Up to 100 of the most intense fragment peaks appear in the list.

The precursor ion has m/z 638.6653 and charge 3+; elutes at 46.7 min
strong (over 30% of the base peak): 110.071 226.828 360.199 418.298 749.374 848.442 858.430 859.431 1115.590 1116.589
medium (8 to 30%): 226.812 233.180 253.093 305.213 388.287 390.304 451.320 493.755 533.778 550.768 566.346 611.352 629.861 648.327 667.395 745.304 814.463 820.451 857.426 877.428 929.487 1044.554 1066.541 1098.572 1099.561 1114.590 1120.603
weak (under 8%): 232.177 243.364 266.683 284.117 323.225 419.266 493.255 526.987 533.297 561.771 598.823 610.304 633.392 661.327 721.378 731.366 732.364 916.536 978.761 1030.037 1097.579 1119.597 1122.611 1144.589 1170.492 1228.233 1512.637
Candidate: (tmtpro)-NNDTVHDFTK(tmtpro)D - 99%
Formula: C70[13C]14H130N18[15N]4O28 | Monoisotopic mass: 1912.9776 Da | Bonds covered: 8 of 10
What each peak is: immonium H = 110.07, whole tag = 305.21, b6²⁺ = 493.26, b2 = 533.30, y6²⁺ = 533.78, b7²⁺ = 550.77, y2 = 566.35, b3 = 648.33, y3 = 667.40, a4 = 721.38, b4-H2O = 731.37, b4 = 749.37, y4 = 814.46, a5 = 820.45, b5 = 848.44, y5 = 929.49, y6 = 1066.54

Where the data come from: The proteins underwent trypsin digestion. Recorded on Orbitrap Fusion Lumos.